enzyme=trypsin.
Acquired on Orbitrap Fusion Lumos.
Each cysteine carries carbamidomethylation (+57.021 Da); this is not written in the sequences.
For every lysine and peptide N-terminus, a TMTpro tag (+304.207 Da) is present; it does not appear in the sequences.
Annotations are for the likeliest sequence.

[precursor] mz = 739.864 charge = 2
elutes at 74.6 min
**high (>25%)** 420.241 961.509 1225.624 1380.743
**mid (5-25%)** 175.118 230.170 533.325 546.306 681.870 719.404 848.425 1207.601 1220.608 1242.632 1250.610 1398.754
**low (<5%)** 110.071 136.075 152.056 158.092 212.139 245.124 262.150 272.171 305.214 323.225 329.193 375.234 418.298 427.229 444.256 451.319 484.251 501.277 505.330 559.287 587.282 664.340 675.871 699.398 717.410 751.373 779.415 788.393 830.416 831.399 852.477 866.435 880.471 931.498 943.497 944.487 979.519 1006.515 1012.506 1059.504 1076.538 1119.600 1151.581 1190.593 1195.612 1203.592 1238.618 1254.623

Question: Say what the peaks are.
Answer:
y1 +R	175.118
y2 +S	262.150
y3 +L	375.234
b1 +D	420.241
b2 +I	533.325
b4 +PS	717.410
b5 +Y	880.471
y1-NH3	158.092
y2-NH3	245.124
y4-H3PO4	444.256
y5-H3PO4	501.277
y6-H3PO4	664.340
y7-H3PO4	751.373
y8-H3PO4	848.425
y9-H3PO4	961.509
b4-H2O	699.398
b7-H3PO4	1006.515
b8-H3PO4	1119.600
a2	505.330
a5	852.477
imm Y	136.075
tag ion	305.214

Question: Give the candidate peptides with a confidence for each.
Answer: DIPSYGS(ph)LSR
Match confidence: 99%